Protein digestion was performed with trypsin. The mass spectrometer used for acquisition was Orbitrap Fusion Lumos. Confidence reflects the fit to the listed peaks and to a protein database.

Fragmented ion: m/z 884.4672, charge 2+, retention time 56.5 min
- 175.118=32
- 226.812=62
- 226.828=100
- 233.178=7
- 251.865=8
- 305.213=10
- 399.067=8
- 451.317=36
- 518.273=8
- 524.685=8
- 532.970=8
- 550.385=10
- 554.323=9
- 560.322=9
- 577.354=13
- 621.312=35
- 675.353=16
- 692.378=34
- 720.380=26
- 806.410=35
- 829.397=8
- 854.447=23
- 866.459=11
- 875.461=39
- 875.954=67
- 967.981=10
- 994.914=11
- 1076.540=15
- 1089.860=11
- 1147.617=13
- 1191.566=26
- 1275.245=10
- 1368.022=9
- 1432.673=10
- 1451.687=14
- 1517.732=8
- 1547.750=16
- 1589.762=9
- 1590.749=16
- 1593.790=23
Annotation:
y1 +R: 175.12
y4 +VFR: 577.35
y5 +D: 692.38
y9: 1147.62
b3 +(+304.21)-SND: 621.31
b4 +V: 720.38
b7 +IQD: 1076.54
b8 +D: 1191.57
b11 +VFR: 1593.79
y4-NH3: 560.32
y5-NH3: 675.35
p-H2O++: 875.46
p-NH3++: 875.95
intact tag: 305.21
Ranked matches:
- (+304.21)-SNDVIQDDVFRR (90%)
Elemental formula: C69[13C]7H123N21[15N]2O25
Matched intensity: 43%
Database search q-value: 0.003
Measured neutral mass: 1766.920 Da